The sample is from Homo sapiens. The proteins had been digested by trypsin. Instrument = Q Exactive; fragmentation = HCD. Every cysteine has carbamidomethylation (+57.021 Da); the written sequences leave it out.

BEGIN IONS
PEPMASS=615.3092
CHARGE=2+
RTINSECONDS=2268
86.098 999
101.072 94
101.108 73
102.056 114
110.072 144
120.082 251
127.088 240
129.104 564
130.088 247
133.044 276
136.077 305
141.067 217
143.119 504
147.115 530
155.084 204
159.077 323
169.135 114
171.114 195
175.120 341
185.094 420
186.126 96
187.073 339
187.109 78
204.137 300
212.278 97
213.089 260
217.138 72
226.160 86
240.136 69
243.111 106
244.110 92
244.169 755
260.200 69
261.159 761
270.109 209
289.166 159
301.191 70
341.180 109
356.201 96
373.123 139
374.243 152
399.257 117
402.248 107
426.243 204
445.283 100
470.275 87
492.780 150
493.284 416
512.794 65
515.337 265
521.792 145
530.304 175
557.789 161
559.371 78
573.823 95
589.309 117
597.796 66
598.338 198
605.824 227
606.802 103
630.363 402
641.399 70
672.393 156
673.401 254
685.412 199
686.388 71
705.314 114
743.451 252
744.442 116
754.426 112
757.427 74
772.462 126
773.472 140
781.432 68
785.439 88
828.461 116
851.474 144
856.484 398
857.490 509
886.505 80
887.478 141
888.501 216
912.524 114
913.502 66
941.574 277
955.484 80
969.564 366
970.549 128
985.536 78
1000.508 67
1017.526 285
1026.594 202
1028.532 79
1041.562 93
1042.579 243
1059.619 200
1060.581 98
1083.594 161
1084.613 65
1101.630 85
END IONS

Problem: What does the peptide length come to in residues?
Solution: Peptide length = 10 residues.

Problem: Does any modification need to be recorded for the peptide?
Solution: Modifications to report: none.

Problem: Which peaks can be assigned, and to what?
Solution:
175.120  y1 +R
289.166  y2 +N
402.248  y3 +I
515.337  y4 +L
630.363  y5 +D
743.451  y6 +L
857.490  y7 +N
1017.526  y8 +C
557.789  y9^2+ +P
213.089  b2 +DP
373.123  b3 +C
1000.508  y8-17
185.094  a2
606.802  prec-17^2+
86.098  L/I immonium
133.044  C(cam) immonium

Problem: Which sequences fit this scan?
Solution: DPCNLDLINR
How sure: 0.99

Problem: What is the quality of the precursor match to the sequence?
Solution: Taking 615.3008 as the calculated m/z, the error equals +13.7 ppm.